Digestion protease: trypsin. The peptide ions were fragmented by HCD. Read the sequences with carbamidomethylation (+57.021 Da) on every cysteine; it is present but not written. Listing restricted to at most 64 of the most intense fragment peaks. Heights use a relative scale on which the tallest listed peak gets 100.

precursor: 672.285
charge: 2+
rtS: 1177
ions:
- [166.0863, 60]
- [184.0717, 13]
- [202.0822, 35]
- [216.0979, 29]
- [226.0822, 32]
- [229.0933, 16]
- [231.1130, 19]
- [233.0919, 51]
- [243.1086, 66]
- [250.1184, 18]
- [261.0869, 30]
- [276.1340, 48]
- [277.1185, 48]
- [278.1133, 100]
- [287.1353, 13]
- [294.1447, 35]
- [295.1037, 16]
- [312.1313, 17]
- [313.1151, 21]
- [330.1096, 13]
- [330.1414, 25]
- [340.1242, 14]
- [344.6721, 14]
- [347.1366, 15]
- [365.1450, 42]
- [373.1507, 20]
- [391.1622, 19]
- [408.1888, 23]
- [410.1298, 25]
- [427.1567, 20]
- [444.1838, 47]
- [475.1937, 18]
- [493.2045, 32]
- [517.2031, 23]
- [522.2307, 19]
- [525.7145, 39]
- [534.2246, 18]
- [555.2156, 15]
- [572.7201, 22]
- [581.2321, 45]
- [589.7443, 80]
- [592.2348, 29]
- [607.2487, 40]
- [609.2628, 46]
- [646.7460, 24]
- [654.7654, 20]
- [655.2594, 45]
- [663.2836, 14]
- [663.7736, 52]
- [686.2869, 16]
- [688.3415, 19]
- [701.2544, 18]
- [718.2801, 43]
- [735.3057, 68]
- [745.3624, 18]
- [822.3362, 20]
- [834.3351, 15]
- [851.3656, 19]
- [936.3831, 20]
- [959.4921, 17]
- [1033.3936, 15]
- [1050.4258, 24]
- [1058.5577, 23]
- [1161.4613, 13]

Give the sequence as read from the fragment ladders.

The neutral mass of the precursor (m/z 672.285, 2+) is 1342.555 Da.

y fragments, read from the C-terminus, starting with one water and one proton (19.018):
y1 166.0863: +147.0685 = F
y2 294.1447: +128.0584 = Q
y3 408.1888: +114.0441 = N
y4 522.2307: +114.0419 = N
y5 609.2628: +87.0321 = S
y7 851.3656: +242.1028 = a gap (could be N + Q, in either order)
MH+ exceeds the last y ion by 492.20, corresponding to an unresolved gap

b ladder (N-terminus first), start = proton (1.007):
b2 278.1133: +277.1060 = a gap (could be N + Y, in either order)
b3 365.1450: +87.0317 = S
b4 493.2045: +128.0595 = Q
b5 607.2487: +114.0442 = N
b6 735.3057: +128.0570 = Q
b7 822.3362: +87.0305 = S
b8 936.3831: +114.0469 = N
b9 1050.4258: +114.0427 = N
The whole peptide (MH+ - H2O) lies 275.13 above the last b ion, matching a gap (could be F + Q, or K + M(+15.99), in either order)

Result: <277.1060>SQNQSNNQF, incomplete where a mass is shown.

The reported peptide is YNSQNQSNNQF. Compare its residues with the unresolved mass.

277.1060 Da is YN, whose residues add up to 277.106.
Calculated mass 1342.554 Da; observed 1342.555 Da.

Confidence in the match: secure
Peak annotations: 278.1133: b(2), 735.3057: b(6), 243.1086: int. QN, 166.0863: y(1), 663.7736: prec-17(2+), 277.1185: y(2)-17, 276.1340: y(2)-18, 444.1838: int. NSQN, 609.2628: y(5), 718.2801: b(6)-17, 365.1450: b(3), 607.2487: b(5), 294.1447: y(2), 202.0822: int. NS, 493.2045: b(4), 261.0869: b(2)-17, 216.0979: int. SQ, 592.2348: y(5)-17, 330.1414: int. NSQ, 1050.4258: b(9), 408.1888: y(3), 822.3362: b(7), 936.3831: b(8), 851.3656: y(7), 391.1622: y(3)-17, 522.2307: y(4), 250.1184: a(2), 475.1937: b(4)-18, 312.1313: int. NSQ-18, 229.0933: int. NN, 1033.3936: b(9)-17, 347.1366: b(3)-18, 834.3351: y(7)-17, 663.2836: prec-18(2+), 184.0717: int. NS-18, 1161.4613: b(10)-17